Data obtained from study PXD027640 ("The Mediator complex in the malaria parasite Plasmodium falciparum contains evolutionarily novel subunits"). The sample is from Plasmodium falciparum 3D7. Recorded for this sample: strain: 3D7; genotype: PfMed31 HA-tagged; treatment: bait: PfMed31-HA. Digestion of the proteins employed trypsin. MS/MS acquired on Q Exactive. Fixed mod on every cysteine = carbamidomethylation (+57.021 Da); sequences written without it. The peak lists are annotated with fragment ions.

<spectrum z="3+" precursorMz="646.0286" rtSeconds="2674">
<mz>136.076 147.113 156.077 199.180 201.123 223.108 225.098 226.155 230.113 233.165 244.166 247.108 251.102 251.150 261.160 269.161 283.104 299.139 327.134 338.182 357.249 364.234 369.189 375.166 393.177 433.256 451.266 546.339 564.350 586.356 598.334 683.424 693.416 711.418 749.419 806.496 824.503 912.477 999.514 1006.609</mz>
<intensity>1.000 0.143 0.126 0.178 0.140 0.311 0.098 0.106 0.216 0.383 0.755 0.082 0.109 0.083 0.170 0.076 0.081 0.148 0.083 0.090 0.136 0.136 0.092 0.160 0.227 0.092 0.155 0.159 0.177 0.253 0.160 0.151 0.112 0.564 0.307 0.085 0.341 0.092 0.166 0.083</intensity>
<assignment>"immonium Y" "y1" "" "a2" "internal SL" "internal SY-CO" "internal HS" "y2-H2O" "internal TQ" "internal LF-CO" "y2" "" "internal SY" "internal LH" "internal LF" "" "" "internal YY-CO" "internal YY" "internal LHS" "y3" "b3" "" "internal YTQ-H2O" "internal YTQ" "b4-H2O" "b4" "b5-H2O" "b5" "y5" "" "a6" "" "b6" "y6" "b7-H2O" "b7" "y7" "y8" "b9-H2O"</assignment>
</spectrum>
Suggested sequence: LLHSLFLLSYYTQIPK
P(correct): 0.90
Chemical formula: C95H146N20O23
Theoretical neutral mass: 1935.0870 Da
Mass error: -11.9 ppm
Intensity explained: 91%
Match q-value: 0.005
Observed mass: 1935.064 Da
Residues whose order the peaks leave open: L1-H3, T12-Q13